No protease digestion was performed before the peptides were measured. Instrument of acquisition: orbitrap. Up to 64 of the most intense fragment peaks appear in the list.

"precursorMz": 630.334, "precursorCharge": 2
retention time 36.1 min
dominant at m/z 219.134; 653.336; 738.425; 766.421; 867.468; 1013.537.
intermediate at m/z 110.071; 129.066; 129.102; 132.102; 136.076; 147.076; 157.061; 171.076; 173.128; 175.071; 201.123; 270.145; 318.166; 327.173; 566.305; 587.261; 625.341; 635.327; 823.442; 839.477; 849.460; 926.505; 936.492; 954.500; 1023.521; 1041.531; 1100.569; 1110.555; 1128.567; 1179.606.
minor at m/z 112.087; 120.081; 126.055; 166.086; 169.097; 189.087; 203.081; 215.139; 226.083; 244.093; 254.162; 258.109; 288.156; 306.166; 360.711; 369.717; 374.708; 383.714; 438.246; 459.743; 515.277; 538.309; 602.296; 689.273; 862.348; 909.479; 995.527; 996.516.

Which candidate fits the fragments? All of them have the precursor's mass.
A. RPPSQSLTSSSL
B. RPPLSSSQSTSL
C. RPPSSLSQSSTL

Best fit: A

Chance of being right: 99%
Annotated peaks: [(112.087, "imm R-NH3"), (132.102, "y1"), (147.076, "internal SS-CO"), (157.061, "internal SS-H2O"), (171.076, "internal TS-H2O"), (175.071, "internal SS"), (189.087, "internal TS"), (201.123, "y2-H2O"), (215.139, "internal LT"), (219.134, "y2"), (254.162, "b2"), (288.156, "y3-H2O"), (306.166, "y3"), (318.166, "b6-H2O(2+)"), (327.173, "b6(2+)"), (374.708, "b7-H2O(2+)"), (383.714, "b7(2+)"), (438.246, "b4"), (538.309, "a5"), (566.305, "b5"), (625.341, "a6"), (635.327, "b6-H2O"), (653.336, "b6"), (738.425, "a7"), (766.421, "b7"), (839.477, "a8"), (849.460, "b8-H2O"), (867.468, "b8"), (926.505, "a9"), (936.492, "b9-H2O"), (954.500, "b9"), (1013.537, "a10"), (1023.521, "b10-H2O"), (1041.531, "b10"), (1100.569, "a11"), (1110.555, "b11-H2O"), (1128.567, "b11")]